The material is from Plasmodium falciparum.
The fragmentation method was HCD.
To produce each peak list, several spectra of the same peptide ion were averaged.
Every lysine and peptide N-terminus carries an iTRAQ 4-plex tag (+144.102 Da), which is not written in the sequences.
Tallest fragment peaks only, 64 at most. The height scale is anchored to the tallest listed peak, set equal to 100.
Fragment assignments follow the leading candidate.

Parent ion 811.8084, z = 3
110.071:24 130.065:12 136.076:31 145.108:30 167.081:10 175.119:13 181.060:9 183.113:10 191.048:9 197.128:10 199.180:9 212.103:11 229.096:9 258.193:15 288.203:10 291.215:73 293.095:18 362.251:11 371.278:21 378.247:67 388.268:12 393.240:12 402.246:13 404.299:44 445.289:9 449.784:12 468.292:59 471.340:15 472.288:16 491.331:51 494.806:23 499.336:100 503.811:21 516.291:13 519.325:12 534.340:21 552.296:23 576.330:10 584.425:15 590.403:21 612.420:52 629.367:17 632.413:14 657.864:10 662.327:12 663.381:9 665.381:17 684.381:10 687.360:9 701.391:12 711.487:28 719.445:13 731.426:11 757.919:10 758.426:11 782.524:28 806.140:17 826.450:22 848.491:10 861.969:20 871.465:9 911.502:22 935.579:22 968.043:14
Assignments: 175.119 = y1, 288.203 = y2, 534.340 = y4, 663.381 = y5, 935.579 = y6, 468.292 = y6++, 576.330 = y8++, 657.864 = y9++, 757.919 = y11++, 826.450 = y12++, 861.969 = y13++, 911.502 = y14++, 968.043 = y15++, 258.193 = b1, 371.278 = b2, 499.336 = b3, 612.420 = b4, 711.487 = b5, 782.524 = b6, 503.811 = b8++, 494.806 = b8-H2O++, 471.340 = a3, 584.425 = a4, 806.140 = prec-NH3+++, 402.246 = internal-KE, 110.071 = imm(H), 136.076 = imm(Y), 145.108 = cleaved tag, 758.426 = y11++ 13C
Ranking: {"LLQIVAHSLYTDKEVFIR": "99%"}
Mods: only the fixed ones; Chemical formula: C108[13C]6H185N27[15N]2O29; Bond coverage: 15 of 17